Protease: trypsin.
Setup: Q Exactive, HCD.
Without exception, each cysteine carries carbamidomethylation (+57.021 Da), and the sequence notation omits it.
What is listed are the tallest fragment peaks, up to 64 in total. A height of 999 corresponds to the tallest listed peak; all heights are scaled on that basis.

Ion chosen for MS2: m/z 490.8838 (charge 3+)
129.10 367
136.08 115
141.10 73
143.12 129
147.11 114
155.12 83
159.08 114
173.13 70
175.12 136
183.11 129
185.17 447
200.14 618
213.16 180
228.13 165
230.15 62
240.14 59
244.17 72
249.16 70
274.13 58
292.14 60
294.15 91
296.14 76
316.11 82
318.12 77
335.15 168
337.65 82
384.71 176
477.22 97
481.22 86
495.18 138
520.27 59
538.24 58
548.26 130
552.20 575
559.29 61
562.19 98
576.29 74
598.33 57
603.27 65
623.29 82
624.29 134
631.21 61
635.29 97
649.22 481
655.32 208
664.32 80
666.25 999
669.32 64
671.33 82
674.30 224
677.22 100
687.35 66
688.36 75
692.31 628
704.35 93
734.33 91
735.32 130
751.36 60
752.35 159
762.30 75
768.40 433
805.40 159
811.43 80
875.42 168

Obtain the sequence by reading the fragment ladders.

The precursor has m/z 490.8838 and charge 3+, which gives a neutral mass of 1469.630 Da.

y ladder (C-terminus first), start = water + proton (19.018):
y1 175.12: +156.10 = R
y2 335.15: +160.03 = C(+57.02)
y3 495.18: +160.03 = C(+57.02)
y4 552.20: +57.02 = G
y5 666.25: +114.05 = N
From: last y ion; to: whole peptide (MH+); difference: 804.39 = a stretch that the mass alone does not identify

b series, reading in from the N-terminus, initial value a proton (1.007):
b(n) 292.14: +291.13 = a mass that would fit Q + Y
b(n) 477.22: +185.08 = a mass that would fit A + N, or G + Q
b(n) 548.26: +71.04 = A
b(n) 635.29: +87.03 = S
b(n) 692.31: +57.02 = G
b(n) 805.40: +113.09 = L/I

So far the sequence reads <291.13><185.08>ASGLNGCCR, with masses in place of the unread parts. Each L may be isoleucine.

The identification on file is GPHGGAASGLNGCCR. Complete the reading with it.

- GPH: calculated 291.133, observed 291.13
- GGA: calculated 185.080, observed 185.08
Whole peptide: calculated 1469.625 Da, measured 1469.630.

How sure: 99%
Peak assignments:
666.25  y5
692.31  b9
200.14  LN-CO internal
552.20  y4
649.22  y5-NH3
674.30  b9-H2O
335.15  y2
228.13  LN internal
805.40  b10
495.18  y3
175.12  y1
548.26  b7
159.08  AS internal
635.29  b8
477.22  b6
337.65  b9-H2O++
664.32  a9
318.12  y2-NH3
762.30  y6-NH3
292.14  b3
520.27  a7
274.13  b3-H2O